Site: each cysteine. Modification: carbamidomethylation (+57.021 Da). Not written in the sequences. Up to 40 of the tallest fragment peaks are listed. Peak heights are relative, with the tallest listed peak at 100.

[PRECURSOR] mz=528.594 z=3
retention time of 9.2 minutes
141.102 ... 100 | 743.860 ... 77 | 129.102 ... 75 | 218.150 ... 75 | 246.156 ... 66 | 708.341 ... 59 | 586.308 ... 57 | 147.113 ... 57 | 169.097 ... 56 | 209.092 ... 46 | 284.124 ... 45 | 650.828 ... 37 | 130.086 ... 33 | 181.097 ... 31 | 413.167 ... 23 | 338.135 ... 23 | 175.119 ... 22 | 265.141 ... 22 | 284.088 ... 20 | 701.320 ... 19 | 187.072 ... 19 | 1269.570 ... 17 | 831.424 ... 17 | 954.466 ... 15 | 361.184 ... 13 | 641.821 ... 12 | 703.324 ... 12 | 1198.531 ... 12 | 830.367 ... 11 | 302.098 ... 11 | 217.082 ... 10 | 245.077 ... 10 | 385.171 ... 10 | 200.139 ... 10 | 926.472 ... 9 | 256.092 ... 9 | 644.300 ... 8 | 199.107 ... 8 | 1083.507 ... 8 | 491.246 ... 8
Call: PADEPSRPAATGSEAK (0.99)
Chemical formula: C65H106N20O26
Theoretical neutral mass: 1582.7587 Da
Explained intensity: 68%
Bonds covered: 8 of 15
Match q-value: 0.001
Organism: Myxococcus xanthus
Precursor neutral mass: 1582.760 Da
Order taken from the database: P5-R7, P8-T11, G12-E14
Ion assignments: {"147.113": "y1", "218.150": "y2", "491.246": "y5", "831.424": "y9", "586.308": "y12(2+)", "650.828": "y13(2+)", "708.341": "y14(2+)", "743.860": "y15(2+)", "169.097": "b2", "284.124": "b3", "413.167": "b4", "129.102": "y1-H2O", "130.086": "y1-NH3", "200.139": "y2-H2O", "641.821": "y13-H2O(2+)", "141.102": "a2", "385.171": "a4", "187.072": "internal AD", "217.082": "internal SE", "245.077": "internal DE"}

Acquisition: The sample is from Myxococcus xanthus DK 1622. Sample details: strain: DK1622 derivative. The protein sample was treated with trypsin for digestion. MS used: Q Exactive.